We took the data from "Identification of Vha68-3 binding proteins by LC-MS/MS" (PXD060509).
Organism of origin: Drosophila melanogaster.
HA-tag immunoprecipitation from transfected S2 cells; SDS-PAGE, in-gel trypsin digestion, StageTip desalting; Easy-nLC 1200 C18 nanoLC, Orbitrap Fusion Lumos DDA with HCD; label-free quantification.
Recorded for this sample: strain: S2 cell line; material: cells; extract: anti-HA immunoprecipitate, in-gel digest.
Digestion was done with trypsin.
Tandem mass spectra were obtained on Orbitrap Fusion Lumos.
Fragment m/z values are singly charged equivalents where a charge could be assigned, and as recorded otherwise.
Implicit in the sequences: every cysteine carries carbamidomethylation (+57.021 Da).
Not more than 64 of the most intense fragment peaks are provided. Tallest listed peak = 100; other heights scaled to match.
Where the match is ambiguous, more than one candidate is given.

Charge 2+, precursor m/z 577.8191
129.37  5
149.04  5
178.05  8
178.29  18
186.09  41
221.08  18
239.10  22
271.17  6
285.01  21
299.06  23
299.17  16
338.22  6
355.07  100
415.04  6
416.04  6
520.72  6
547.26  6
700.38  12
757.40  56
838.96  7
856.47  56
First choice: ANIVGPWIER
Confidence: good
Modified residues: none | Mass error: -0.6 ppm | Cleavages seen: 4 of 9 | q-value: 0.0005 | Taxon: Drosophila melanogaster | Order not fixed by the main ion series: A1-N2, P6-R10
Marked peaks: y6 = 757.40, y7 = 856.47, b2 = 186.09, b3 = 299.17, y5 = 700.38, a3 = 271.17